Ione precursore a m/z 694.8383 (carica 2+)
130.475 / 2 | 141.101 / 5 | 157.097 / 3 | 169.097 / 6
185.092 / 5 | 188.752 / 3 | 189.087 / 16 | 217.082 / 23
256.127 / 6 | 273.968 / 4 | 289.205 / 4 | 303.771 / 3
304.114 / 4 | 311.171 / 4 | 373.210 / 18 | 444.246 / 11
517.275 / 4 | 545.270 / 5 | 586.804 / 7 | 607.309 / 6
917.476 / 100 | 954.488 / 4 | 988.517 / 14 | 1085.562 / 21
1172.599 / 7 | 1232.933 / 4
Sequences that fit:
  SESPAPNVYAPEK (confidence 0.99)
Modified residues: none
Elemental formula: C61H93N15O22
Bonds covered: 7 of 12
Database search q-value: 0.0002
Organism: Trichoplusia ni
Observed mass: 1387.662 Da
Residues whose order the peaks leave open: S1-E2, P6-V8, P11-K13
Marked peaks:
PA-28 internal: 141.101
SP-28 internal: 157.097
PA internal: 169.097
SP internal: 185.092
a2: 189.087
b2: 217.082
SPA internal: 256.127
b3: 304.114
PNV internal: 311.171
y3: 373.210
y4: 444.246
PNVYA internal: 545.270
y11(2+): 586.804
y5: 607.309
y8: 917.476
y9: 988.517
y10: 1085.562
y11: 1172.599

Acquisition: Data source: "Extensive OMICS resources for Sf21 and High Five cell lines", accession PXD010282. The study's record names Spodoptera frugiperda and Trichoplusia ni. Proteins were digested with trypsin. Multiply charged fragments may be listed at their singly charged m/z, since the data were charge-deconvoluted.